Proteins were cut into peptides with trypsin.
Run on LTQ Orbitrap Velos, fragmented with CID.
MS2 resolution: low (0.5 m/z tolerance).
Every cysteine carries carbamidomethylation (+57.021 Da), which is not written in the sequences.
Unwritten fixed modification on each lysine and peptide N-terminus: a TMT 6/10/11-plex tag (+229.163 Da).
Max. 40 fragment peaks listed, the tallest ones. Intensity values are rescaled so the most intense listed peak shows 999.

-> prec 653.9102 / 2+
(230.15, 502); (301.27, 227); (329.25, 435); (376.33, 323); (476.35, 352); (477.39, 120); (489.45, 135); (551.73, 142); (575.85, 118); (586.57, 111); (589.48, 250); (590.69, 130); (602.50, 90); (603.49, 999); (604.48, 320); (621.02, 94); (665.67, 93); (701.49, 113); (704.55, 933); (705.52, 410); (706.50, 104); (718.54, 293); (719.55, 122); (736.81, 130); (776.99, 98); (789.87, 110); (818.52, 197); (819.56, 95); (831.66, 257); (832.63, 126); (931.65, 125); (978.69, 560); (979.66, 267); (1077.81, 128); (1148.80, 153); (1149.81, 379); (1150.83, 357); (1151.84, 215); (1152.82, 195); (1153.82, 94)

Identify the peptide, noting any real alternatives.
VFLDNLK
Confidence: very strong

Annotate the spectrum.
603.49 [y3]; 704.55 [b4]; 978.69 [y6]; 329.25 [b1]; 705.52 [b4 13C]; 476.35 [b2]; 376.33 [y1]; 604.48 [y3 13C]; 718.54 [y4]; 979.66 [y6 13C]; 831.66 [y5]; 589.48 [b3]; 301.27 [a1]; 818.52 [b5]; 489.45 [y2]; 832.63 [y5 13C]; 931.65 [b6]; 719.55 [y4 13C]; 477.39 [b2 13C]; 701.49 [y4-NH3]; 819.56 [b5 13C]

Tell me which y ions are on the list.
y1, y2, y3, y4, y5 and y6.

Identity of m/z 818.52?
That peak, m/z 818.52, is b5: the first 5 residues (VFLDN), charge 1+.